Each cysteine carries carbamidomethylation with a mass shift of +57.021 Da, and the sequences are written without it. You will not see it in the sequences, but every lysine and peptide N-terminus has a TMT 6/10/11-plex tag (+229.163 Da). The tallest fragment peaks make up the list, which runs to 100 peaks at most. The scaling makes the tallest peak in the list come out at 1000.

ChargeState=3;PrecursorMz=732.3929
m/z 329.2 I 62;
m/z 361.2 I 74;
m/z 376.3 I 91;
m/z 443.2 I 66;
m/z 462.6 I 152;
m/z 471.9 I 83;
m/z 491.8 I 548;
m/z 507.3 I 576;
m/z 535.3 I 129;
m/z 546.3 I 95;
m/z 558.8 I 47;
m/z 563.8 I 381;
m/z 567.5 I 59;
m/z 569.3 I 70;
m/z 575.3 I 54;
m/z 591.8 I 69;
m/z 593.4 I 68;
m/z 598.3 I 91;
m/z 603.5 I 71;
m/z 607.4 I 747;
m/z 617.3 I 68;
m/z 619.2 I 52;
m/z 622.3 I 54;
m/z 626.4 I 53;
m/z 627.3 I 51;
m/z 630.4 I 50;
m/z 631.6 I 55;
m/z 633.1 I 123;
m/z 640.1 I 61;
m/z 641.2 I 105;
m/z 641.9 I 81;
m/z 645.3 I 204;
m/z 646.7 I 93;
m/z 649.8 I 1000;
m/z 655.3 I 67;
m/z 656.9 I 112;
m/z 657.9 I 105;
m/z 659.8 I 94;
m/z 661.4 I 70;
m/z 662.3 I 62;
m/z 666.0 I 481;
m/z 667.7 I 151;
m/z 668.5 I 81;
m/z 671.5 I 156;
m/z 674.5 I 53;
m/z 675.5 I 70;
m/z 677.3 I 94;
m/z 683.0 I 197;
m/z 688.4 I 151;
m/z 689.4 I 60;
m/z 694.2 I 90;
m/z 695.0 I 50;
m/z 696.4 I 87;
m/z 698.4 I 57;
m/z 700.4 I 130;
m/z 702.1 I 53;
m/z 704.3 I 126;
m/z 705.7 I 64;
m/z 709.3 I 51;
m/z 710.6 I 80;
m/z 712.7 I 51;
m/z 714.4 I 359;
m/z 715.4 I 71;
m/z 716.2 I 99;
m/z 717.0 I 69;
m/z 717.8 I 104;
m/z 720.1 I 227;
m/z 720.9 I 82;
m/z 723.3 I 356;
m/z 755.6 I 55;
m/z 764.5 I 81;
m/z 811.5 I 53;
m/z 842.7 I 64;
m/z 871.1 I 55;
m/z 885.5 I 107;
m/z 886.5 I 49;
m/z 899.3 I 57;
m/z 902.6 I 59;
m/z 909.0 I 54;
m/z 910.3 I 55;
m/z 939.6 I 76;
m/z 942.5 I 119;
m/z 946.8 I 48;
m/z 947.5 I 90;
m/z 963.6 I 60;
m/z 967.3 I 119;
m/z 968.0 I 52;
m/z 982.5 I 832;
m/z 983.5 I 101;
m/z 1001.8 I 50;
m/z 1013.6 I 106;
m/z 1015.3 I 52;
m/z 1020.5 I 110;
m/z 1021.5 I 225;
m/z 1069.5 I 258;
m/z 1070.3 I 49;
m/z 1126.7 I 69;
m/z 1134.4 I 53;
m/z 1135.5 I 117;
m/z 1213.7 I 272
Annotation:
361.2: y2
885.5: y8
982.5: y9
491.8: y9++
1069.5: y10
535.3: y10++
591.8: y11++
645.3: b4
942.5: b7
1013.6: b8
507.3: b8++
1126.7: b9
563.8: b9++
1213.7: b10
607.4: b10++
704.3: b12++
714.4: a5
886.5: y8 M+1
983.5: y9 M+1
1070.3: y10 M+1
First choice: ASQEPSIALSPPAGLADWR (90%)
Modifications: only the fixed ones; Elemental formula: C95[13C]4H156N25[15N]O30; Matched intensity: 39%; Bond coverage: 8 of 18; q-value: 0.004; Order not fixed by the main ion series: A1-E4, P5-I7, A13-D17, W18-R19

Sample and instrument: Organism: Rattus norvegicus. The sample: strain: Han Wistar (RjHan:WI); time: 12 weeks on diet; diet: CDAA and CSAA animals mixed in one TMT plex. The digesting enzyme was trypsin. How were the spectra acquired? On Orbitrap Fusion Lumos, using CID. MS2 resolution: low (0.5 m/z tolerance).